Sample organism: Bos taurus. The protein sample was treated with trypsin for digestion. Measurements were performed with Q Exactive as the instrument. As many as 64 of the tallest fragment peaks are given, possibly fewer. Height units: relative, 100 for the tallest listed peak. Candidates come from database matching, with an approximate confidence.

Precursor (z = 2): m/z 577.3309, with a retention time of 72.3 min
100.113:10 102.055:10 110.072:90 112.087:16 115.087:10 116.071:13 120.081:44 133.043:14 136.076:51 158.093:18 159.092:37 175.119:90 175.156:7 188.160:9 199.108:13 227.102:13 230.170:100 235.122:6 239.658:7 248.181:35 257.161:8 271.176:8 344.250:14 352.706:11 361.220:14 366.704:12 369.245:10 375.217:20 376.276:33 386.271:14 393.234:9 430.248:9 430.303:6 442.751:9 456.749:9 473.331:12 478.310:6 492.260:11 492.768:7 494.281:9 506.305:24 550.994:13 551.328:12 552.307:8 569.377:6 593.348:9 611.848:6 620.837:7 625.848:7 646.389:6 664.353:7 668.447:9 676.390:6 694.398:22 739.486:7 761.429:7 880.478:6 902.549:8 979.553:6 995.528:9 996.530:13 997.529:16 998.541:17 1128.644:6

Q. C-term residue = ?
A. The residue is arginine (R).

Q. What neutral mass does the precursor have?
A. Neutral mass: 1152.647 Da; formula: (m/z − 1.00728) × 2.

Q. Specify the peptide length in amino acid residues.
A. 7 amino acid residues.

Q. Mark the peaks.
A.
m/z 175.119: y1 +R
m/z 761.429: y6
m/z 393.234: b1 +(tmt)-Y
m/z 494.281: b2 +T
m/z 593.348: b3 +V
m/z 694.398: b4 +T
m/z 880.478: b5 +W
m/z 979.553: b6 +V
m/z 158.093: y1-NH3
m/z 257.161: y2-NH3
m/z 676.390: b4-H2O
m/z 112.087: immonium R-NH3
m/z 136.076: immonium Y
m/z 159.092: immonium W
m/z 230.170: cleaved tag

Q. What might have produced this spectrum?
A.
1) (tmt)-YTVTWVR, 0.98

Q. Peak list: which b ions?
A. b1, b2, b3, b4, b5 and b6.

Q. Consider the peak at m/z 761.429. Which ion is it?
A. That's y6 at m/z 761.429, in other words the last 6 residues (TVTWVR), charge 1+.

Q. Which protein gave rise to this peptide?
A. Ig heavy chain variable region (A0A6B9SBJ6), residues 32 to 38.

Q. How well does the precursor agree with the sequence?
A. Theoretical m/z = 577.3320, thus error = -1.9 ppm.